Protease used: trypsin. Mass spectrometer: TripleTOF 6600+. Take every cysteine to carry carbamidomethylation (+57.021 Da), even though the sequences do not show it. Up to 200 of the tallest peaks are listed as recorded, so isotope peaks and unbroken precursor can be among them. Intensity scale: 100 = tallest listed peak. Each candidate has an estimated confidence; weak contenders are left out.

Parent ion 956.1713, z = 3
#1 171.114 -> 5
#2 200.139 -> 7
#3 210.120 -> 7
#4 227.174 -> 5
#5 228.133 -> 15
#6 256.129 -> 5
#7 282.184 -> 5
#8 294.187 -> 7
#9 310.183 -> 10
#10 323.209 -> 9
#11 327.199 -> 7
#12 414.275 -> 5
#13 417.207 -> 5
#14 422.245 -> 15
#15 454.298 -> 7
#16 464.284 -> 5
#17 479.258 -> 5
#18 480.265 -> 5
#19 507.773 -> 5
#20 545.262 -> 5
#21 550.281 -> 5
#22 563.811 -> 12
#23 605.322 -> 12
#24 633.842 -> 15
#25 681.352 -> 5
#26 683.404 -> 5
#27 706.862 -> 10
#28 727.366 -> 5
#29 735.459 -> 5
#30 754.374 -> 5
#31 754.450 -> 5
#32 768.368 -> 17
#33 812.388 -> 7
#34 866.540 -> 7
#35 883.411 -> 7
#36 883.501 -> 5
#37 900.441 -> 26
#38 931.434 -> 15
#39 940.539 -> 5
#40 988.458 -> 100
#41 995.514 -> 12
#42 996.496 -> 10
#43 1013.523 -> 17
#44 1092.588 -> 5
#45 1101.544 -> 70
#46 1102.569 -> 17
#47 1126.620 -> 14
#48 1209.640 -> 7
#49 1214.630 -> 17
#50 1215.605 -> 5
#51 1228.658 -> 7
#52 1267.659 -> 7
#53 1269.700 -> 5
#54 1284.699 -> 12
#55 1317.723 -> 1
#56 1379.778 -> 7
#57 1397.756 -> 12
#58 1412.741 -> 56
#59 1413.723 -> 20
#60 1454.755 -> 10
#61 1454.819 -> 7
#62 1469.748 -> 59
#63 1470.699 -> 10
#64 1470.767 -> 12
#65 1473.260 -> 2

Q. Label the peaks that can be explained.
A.
171.114,internal GL
200.139,a2+
210.120,b2-H2O+
227.174,internal LL
228.133,b2+
256.129,internal GPT
294.187,y2+
310.183,b3-NH3+
327.199,b3+
422.245,y4+
681.352,y6+
706.862,y13++
754.374,b8-H2O+
768.368,y7+
812.388,b9-NH3+
883.411,b10-NH3+
900.441,b10+
931.434,y8+
988.458,y9+
995.514,b11-H2O+
996.496,b11-NH3+
1013.523,b11+
1101.544,y10+
1126.620,b12+
1209.640,b13-H2O+
1214.630,y11+
1267.659,b14-NH3+
1284.699,b14+
1379.778,b15-H2O+
1397.756,b15+
1412.741,y13+
1469.748,y14+

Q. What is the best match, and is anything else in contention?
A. QVVSTEGAGALLTGLGPTILGYSMQGAFK
Chance of being right: 0.99

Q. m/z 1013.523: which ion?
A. The peak at m/z 1013.523 comes from b11+, that is, the first 11 residues (QVVSTEGAGAL), charge 1+.